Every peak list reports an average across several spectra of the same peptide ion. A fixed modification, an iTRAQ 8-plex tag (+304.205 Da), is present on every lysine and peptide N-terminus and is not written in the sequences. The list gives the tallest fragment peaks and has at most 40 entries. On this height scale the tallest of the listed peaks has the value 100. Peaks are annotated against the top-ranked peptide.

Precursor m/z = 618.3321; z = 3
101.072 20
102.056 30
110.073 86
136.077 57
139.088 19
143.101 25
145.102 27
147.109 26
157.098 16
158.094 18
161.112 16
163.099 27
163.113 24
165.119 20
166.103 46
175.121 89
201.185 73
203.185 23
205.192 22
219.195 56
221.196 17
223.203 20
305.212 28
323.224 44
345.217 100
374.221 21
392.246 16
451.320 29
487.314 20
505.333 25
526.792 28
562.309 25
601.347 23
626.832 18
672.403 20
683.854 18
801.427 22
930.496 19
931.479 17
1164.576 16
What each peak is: b3^2+ 345.217, y1 175.121, Imm-Y 136.077, Imm-E 102.056, tag ion 305.212, b6^2+ 526.792, b7^2+ 562.309, y5 601.347, y7 801.427, y3 374.221, Imm-Q 101.072, b3-NH3 672.403, y1-NH3 158.094, b8^2+ 626.832, b9^2+ 683.854, y10 1164.576
Call: RIDYAEAENLAQR - confident
PTMs: only the fixed ones
Monoisotopic mass: 1851.9746 Da
Bonds covered: 7 of 12
Protein: Phosphoenolpyruvate-dependent phosphotransferase system (ptsP, P37177)

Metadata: The sample material stems from Escherichia coli. Peptide fragmentation: HCD.